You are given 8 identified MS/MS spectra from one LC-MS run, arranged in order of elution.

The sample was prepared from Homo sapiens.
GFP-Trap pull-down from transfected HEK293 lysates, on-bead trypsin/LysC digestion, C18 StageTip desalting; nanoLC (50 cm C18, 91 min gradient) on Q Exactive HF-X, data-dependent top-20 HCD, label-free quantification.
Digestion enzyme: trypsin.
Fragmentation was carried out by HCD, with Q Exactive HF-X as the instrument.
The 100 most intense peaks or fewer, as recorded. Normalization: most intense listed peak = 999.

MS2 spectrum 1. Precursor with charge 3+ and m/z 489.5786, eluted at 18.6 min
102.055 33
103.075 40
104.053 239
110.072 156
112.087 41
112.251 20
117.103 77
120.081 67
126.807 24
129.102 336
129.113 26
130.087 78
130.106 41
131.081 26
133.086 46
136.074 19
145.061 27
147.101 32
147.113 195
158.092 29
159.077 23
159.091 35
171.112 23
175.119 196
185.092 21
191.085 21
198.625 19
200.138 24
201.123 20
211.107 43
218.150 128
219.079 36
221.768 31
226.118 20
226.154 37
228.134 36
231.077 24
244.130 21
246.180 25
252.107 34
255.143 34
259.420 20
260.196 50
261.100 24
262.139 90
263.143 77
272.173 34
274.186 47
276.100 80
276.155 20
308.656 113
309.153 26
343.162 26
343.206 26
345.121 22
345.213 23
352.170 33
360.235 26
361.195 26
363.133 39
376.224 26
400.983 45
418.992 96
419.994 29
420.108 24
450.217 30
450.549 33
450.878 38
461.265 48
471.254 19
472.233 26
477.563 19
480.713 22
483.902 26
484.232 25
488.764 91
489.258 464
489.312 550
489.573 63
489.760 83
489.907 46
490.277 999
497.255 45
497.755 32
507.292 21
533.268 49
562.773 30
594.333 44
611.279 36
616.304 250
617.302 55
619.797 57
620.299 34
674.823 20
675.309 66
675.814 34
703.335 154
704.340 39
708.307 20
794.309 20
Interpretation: KESEPGSSASFGKR (85%)
Precursor mass error: -1.5 ppm | Matched intensity: 9% | Bond coverage: 5 of 13 | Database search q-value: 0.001 | Taxon: Homo sapiens | Neutral mass: 1465.714 Da
Identified fragments: 102.055 imm. E; 112.087 imm. R-NH3; 120.081 imm. F; 129.113 imm. R; 158.092 y1-NH3; 175.119 y1; 343.206 y3-NH3; 360.235 y3; 480.713 b10++; 483.902 p-NH3+++; 484.232 p-NH3+++ 13C; 497.255 y10++; 497.755 y10++ 13C; 594.333 y5
Probably co-isolated: SGMSPEQSR, charge 2, m/z 489.72; its peaks: 145.061 b2; 276.100 b3; 363.133 b4; 616.304 y5; 703.335 y6

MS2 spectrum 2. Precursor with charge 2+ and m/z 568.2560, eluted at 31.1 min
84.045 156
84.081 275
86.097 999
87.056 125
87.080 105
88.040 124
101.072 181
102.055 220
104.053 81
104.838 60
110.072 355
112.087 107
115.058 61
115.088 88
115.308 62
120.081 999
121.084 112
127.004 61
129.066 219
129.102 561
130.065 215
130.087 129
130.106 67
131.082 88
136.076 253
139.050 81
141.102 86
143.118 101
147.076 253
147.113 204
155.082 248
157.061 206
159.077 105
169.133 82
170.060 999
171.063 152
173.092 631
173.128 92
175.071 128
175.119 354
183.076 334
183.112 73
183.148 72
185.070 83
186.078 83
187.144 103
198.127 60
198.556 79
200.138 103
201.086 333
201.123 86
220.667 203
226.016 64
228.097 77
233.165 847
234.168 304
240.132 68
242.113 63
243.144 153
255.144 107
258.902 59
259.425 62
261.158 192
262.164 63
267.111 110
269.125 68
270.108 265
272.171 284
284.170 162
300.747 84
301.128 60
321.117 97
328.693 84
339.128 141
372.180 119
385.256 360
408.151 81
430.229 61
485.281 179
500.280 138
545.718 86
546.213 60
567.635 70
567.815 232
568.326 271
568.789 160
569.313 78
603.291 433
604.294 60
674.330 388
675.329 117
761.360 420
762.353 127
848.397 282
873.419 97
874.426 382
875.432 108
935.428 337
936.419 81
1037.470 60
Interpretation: EASSSACDLPR (99%)
Precursor mass error: -0.1 ppm | Matched intensity: 34% | Bond coverage: 9 of 10 | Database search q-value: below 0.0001 | Taxon: Homo sapiens | Neutral mass: 1134.497 Da
Identified fragments: 84.045 imm. E-H2O; 86.097 imm. L/I; 88.040 imm. D; 102.055 a1; 112.087 imm. R-NH3; 173.092 a2; 175.119 y1; 183.076 b2-H2O; 201.086 b2; 255.144 y2-NH3; 270.108 b3-H2O; 272.171 y2; 372.180 y7-H2O++; 385.256 y3; 500.280 y4; 603.291 y5; 604.294 y5 13C; 674.330 y6; 675.329 y6 13C; 761.360 y7; 848.397 y8; 935.428 y9

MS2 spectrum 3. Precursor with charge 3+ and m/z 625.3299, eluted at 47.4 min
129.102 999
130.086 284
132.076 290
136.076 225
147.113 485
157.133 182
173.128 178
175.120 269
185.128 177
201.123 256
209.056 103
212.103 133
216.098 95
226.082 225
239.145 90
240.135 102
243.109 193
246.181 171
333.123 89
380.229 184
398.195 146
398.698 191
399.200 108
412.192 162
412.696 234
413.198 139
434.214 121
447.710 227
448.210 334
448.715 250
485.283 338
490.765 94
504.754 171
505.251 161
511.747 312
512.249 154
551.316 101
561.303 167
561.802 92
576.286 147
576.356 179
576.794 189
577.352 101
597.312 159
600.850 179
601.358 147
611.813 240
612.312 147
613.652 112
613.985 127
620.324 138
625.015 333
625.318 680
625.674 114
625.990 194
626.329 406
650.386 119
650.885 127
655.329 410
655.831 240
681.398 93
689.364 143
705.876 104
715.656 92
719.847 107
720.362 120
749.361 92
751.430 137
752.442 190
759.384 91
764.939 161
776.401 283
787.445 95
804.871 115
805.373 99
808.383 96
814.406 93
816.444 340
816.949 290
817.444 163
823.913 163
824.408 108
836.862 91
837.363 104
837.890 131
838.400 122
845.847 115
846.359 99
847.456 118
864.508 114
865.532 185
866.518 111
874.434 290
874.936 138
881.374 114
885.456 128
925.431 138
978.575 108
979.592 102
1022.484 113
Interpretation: NQCTQVVQERESLLVK (90%)
Precursor mass error: -2.6 ppm | Matched intensity: 22% | Bond coverage: 7 of 15 | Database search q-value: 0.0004 | Taxon: Homo sapiens | Neutral mass: 1872.968 Da
Identified fragments: 129.102 y1-H2O; 130.086 y1-NH3; 147.113 y1; 226.082 b2-NH3; 243.109 b2; 246.181 y2; 551.316 y9++; 600.850 y10++; 650.386 y11++; 650.885 y11++ 13C; 749.361 b13-H2O++; 764.939 y13++; 816.444 y14++; 816.949 y14++ 13C; 817.444 y14++ 13C2

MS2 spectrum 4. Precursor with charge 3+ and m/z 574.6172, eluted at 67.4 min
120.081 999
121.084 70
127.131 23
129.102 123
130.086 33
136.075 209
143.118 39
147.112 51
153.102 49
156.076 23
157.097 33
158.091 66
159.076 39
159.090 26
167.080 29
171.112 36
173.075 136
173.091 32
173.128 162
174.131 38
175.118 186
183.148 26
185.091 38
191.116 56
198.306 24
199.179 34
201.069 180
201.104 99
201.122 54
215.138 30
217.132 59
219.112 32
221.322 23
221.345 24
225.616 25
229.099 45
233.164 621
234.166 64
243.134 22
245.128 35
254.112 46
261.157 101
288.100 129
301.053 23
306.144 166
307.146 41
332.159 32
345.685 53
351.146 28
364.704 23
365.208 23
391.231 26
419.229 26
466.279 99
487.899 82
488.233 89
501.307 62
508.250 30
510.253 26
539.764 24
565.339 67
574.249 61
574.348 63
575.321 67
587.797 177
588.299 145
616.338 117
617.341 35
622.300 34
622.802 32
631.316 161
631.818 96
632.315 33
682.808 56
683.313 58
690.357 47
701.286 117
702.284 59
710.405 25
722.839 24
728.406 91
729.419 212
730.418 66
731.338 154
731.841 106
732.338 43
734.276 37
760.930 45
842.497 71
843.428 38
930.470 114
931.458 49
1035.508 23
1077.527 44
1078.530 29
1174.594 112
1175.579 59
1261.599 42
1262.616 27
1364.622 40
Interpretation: FIPCSPFSDYVYKR (99%)
Precursor mass error: +0.8 ppm | Matched intensity: 63% | Bond coverage: 11 of 13 | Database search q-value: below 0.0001 | Taxon: Homo sapiens | Neutral mass: 1720.830 Da
Identified fragments: 120.081 imm. F; 121.084 imm. F 13C; 136.075 imm. Y; 157.097 int. SP-CO; 158.091 y1-NH3; 167.080 int. SP-H2O; 173.075 int. PC-CO; 175.118 y1; 185.091 int. SP; 201.069 int. PC; 217.132 int. PF-CO; 233.164 a2; 234.166 a2 13C; 245.128 int. PF; 261.157 b2; 288.100 int. PCS; 332.159 int. SPF; 364.704 y5++; 391.231 int. VYK; 466.279 y3; 487.899 y12+++; 488.233 y12+++ 13C; 565.339 y4; 587.797 y9++; 588.299 y9++ 13C; 622.300 y10-H2O++; 622.802 y10-H2O++ 13C; 631.316 y10++; 631.818 y10++ 13C; 632.315 y10++ 13C2; 682.808 y11++; 683.313 y11++ 13C; 722.839 y12-NH3++; 728.406 y5; 731.338 y12++; 731.841 y12++ 13C; 732.338 y12++ 13C2; 843.428 y6; 930.470 y7; 1077.527 y8; 1078.530 y8 13C; 1174.594 y9; 1261.599 y10; 1364.622 y11

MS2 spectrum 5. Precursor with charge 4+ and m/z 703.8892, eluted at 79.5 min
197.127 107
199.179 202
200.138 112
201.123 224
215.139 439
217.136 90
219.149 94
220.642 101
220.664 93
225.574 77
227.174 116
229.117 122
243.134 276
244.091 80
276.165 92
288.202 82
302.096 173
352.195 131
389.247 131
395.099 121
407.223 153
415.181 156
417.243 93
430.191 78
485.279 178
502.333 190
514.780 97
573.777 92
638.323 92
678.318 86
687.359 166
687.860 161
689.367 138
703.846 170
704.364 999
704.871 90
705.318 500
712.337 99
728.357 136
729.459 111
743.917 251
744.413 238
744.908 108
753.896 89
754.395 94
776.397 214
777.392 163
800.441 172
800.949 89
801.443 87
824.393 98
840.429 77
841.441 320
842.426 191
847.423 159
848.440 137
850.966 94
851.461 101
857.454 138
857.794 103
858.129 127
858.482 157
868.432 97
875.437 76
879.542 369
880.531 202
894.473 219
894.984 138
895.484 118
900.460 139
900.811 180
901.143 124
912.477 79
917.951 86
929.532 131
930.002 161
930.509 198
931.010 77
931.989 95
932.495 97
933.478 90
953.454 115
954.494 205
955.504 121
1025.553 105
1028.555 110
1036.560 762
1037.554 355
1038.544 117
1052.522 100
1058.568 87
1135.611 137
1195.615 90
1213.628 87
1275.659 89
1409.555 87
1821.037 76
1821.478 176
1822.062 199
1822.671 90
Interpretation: IEEARELLASTILTHVPVKEFNFR (99%)
Precursor mass error: -0.2 ppm | Matched intensity: 33% | Bond coverage: 13 of 23 | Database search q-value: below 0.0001 | Taxon: Homo sapiens | Neutral mass: 2811.528 Da
Identified fragments: 215.139 a2; 243.134 b2; 352.195 int. LTH; 687.359 y11++; 687.860 y11++ 13C; 712.337 y5; 728.357 b6; 743.917 y12++; 744.413 y12++ 13C; 744.908 y12++ 13C2; 800.441 y13++; 800.949 y13++ 13C; 824.393 b7-NH3; 840.429 y6; 841.441 b7; 850.966 y14++; 851.461 y14++ 13C; 857.454 y22+++; 857.794 y22+++ 13C; 858.129 y22+++ 13C2; 894.473 y15++; 930.002 y16++; 930.509 y16++ 13C; 931.010 y16++ 13C2; 1025.553 b9; 1036.560 y8; 1135.611 y9; 1195.615 b11-H2O; 1213.628 b11

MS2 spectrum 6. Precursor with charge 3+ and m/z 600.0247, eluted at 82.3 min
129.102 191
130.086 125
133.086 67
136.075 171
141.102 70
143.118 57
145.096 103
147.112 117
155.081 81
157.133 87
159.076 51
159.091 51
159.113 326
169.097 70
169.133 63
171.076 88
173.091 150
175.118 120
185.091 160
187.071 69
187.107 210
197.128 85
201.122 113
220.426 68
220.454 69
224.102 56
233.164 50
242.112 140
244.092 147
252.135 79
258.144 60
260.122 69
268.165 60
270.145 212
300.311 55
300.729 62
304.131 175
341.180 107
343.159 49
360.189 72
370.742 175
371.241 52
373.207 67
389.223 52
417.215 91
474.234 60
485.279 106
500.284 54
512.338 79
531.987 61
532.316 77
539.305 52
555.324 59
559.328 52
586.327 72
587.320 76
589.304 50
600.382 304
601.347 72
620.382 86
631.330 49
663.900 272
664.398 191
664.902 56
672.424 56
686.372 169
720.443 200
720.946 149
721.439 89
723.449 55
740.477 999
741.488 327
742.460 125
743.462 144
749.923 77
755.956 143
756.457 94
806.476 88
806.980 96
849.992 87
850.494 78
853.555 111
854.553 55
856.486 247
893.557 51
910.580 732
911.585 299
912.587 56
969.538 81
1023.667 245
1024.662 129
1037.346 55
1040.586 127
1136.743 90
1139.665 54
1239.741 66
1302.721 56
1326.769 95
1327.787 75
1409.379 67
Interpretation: VSTALSCLLGLPLRVQK (99%)
Precursor mass error: -1.3 ppm | Matched intensity: 61% | Bond coverage: 12 of 16 | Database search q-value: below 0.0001 | Taxon: Homo sapiens | Neutral mass: 1797.052 Da
Identified fragments: 129.102 y1-H2O; 130.086 y1-NH3; 145.096 int. TA-CO; 147.112 y1; 155.081 int. TA-H2O; 159.113 a2; 169.097 b2-H2O; 173.091 int. TA; 187.107 b2; 201.122 int. LS; 242.112 int. STA-H2O; 258.144 y2-NH3; 260.122 int. STA; 268.165 int. GLP; 270.145 b3-H2O; 304.131 int. LSC; 341.180 b4-H2O; 370.742 y6++; 371.241 y6++ 13C; 373.207 int. STAL; 417.215 int. LSCL; 512.338 y9++; 620.382 y11++; 663.900 y12++; 664.398 y12++ 13C; 664.902 y12++ 13C2; 720.443 y13++; 720.946 y13++ 13C; 723.449 y6-NH3; 740.477 y6; 755.956 y14++; 756.457 y14++ 13C; 806.476 y15++; 806.980 y15++ 13C; 849.992 y16++; 850.494 y16++ 13C; 853.555 y7; 854.553 y7 13C; 893.557 y8-NH3; 910.580 y8; 911.585 y8 13C; 912.587 y8 13C2; 1023.667 y9; 1024.662 y9 13C; 1040.586 b11-H2O; 1136.743 y10; 1239.741 y11; 1326.769 y12

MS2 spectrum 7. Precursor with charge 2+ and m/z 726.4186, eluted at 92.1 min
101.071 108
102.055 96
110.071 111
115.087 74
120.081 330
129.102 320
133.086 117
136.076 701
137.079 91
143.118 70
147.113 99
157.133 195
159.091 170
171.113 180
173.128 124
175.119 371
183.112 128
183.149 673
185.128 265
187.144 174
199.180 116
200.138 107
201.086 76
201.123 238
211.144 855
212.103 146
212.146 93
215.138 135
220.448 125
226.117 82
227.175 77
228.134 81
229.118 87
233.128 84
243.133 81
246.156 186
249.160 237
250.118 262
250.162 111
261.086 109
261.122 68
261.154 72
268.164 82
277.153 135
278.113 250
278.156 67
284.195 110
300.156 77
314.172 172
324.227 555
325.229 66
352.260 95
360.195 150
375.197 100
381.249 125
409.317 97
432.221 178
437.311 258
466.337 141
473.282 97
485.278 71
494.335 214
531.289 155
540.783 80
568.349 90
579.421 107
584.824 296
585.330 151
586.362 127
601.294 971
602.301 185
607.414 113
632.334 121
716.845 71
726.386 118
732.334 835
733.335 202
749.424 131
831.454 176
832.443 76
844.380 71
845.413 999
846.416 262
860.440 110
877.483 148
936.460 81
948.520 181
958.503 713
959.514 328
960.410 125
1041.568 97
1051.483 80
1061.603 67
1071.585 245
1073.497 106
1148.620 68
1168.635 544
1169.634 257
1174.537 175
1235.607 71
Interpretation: LGLPLLLMPEEAR (99%)
Precursor mass error: +0.6 ppm | Matched intensity: 43% | Bond coverage: 10 of 12 | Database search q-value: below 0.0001 | Taxon: Homo sapiens | Neutral mass: 1450.823 Da
Identified fragments: 102.055 imm. E; 143.118 a2; 171.113 b2; 175.119 y1; 246.156 y2; 268.164 int. GLP; 284.195 b3; 324.227 int. LPL; 325.229 int. LPL 13C; 375.197 y3; 381.249 b4; 437.311 int. LPLL; 466.337 a5; 494.335 b5; 568.349 int. PLLLM; 579.421 a6; 584.824 y10++; 585.330 y10++ 13C; 601.294 y5; 602.301 y5 13C; 607.414 b6; 732.334 y6; 733.335 y6 13C; 845.413 y7; 846.416 y7 13C; 958.503 y8; 1071.585 y9; 1168.635 y10; 1169.634 y10 13C
Probably co-isolated: NYSPYYNTIDDLKDQIVDLTVGNNK, charge 4, m/z 726.36; its peaks: 147.113 y1; 261.154 y2; 278.113 b2; 432.221 y4; 531.289 y5; 632.334 y6; 860.440 y8; 959.514 y9

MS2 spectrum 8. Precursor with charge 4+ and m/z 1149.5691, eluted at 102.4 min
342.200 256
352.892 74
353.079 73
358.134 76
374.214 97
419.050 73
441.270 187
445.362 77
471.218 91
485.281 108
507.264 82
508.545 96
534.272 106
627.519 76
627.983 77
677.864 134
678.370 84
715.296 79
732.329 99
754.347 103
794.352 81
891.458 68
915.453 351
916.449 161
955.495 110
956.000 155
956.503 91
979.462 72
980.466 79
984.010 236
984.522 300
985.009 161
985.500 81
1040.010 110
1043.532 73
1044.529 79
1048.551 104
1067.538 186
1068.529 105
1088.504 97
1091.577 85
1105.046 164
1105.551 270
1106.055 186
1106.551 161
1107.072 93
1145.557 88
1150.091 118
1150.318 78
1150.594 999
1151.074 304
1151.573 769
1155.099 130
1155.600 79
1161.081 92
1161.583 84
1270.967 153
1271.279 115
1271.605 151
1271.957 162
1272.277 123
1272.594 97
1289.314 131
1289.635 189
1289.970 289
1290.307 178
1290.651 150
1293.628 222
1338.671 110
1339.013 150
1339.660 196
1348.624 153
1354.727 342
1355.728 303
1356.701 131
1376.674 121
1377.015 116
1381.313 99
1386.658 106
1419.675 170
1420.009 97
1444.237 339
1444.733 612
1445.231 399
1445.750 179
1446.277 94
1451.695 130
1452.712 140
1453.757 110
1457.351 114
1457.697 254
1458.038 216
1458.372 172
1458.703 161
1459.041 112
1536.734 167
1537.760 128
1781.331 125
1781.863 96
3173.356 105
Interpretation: LVEVLDDPNEDHLYM(ox)VFELVNQGPVMEVPTLKPLSEDQAR (90%)
Precursor mass error: -3.0 ppm | Matched intensity: 24% | Bond coverage: 11 of 39 | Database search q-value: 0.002 | Taxon: Homo sapiens | Neutral mass: 4594.247 Da
Identified fragments: 342.200 b3; 374.214 y3; 441.270 b4; 485.281 y13+++; 677.864 y12++; 678.370 y12++ 13C; 915.453 y8; 916.449 y8 13C; 955.495 y17++; 956.000 y17++ 13C; 956.503 y17++ 13C2; 984.010 y18++; 1043.532 y9; 1044.529 y9 13C; 1105.046 y20++; 1105.551 y20++ 13C; 1106.055 y20++ 13C2; 1106.551 y20++ 13C3; 1271.279 y33+++; 1271.605 y33+++ 13C; 1354.727 y12; 1355.728 y12 13C